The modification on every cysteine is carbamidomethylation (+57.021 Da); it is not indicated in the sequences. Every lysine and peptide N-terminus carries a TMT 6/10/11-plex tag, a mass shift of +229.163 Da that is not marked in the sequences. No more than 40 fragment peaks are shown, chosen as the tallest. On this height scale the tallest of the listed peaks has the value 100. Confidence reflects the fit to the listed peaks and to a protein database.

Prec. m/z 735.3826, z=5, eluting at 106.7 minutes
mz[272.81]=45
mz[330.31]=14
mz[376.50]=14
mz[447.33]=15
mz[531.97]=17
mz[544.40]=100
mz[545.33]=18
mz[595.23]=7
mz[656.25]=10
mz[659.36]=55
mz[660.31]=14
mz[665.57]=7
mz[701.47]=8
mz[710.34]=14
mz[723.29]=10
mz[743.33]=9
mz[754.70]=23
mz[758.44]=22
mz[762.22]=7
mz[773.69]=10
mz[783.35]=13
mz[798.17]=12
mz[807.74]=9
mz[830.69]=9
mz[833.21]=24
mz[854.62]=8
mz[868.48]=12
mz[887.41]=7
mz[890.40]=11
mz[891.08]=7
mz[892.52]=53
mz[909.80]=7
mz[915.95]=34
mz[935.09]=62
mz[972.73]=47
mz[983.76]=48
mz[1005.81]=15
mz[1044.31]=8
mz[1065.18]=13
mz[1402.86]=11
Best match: N[+0.9840]KPFNEGYNAANGEYVDM[+15.9949]LAAGIVDPAK - 40%; NKPFNEGYNAAN[+0.9840]GEYVDM[+15.9949]LAAGIVDPAK - 25%; NKPFN[+0.9840]EGYNAANGEYVDM[+15.9949]LAAGIVDPAK - 15%; NKPFNEGYN[+0.9840]AANGEYVDM[+15.9949]LAAGIVDPAK - 10%
Measured neutral mass: 3671.877 Da
Peak identities for the first candidate: {"y3": 544.40, "y4": 659.36, "b14++": 983.76, "y3++": 272.81, "y5": 758.44, "y3 iso1": 545.33, "y2": 447.33, "y4++": 330.31, "y4 iso1": 660.31, "b15++": 1065.18, "b10++": 798.17, "b12++": 890.40, "b6++": 595.23, "b9++": 762.22}

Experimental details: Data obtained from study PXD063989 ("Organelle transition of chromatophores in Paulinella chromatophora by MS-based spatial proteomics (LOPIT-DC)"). The sample analysed here came from Paulinella chromatophora. Experimental condition: material: cells; channels: 10 differential centrifugation fractions plus whole cell lysate. Protein cleavage by trypsin. Data were collected with CID fragmentation on Orbitrap Fusion Lumos. Fragment m/z values are accurate only to about 0.5.